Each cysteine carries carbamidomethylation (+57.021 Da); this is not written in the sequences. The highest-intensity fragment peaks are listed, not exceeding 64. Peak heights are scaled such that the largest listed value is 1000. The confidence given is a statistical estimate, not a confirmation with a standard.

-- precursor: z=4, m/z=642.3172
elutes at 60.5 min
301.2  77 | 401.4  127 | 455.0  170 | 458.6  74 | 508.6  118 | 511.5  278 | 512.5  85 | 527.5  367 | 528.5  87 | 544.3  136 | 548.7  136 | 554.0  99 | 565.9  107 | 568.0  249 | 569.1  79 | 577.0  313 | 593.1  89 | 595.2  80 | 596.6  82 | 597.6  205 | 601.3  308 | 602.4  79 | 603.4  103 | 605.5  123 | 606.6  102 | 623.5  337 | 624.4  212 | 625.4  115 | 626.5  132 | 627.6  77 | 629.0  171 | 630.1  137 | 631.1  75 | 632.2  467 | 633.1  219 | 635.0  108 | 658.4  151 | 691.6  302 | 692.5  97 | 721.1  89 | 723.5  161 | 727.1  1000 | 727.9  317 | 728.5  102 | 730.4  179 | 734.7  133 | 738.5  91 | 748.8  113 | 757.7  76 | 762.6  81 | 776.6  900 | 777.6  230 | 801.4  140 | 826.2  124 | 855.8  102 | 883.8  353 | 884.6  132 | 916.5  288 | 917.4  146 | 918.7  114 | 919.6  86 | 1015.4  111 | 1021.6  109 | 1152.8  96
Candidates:
#1 RLEYRGYDSAGLAVVDAEGHMTR, 99%
Mods: none
Molecular formula: C109H172N34O36S
Calculated mass: 2565.2394 Da
Precursor error: +0.1 ppm
Bond coverage: 10 of 22
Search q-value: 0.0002
Observed mass: 2565.240 Da
Annotated peaks: 301.2 y5^2, 401.4 y7^2, 458.6 y8^2, 508.6 y9^2, 527.5 b8^2, 544.3 y4, 601.3 y5, 602.4 y5 M+1, 635.0 b11^2, 691.6 b12^2, 727.1 b13^2, 730.4 y6, 757.7 y15^2, 776.6 b14^2, 801.4 y7, 826.2 b15^2, 883.8 b16^2, 916.5 y8, 917.4 y8 M+1, 1015.4 y9

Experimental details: Proteolysis: trypsin. Instrument = LTQ Orbitrap Elite; fragmentation = CID. Fragment tolerance: 0.5 m/z.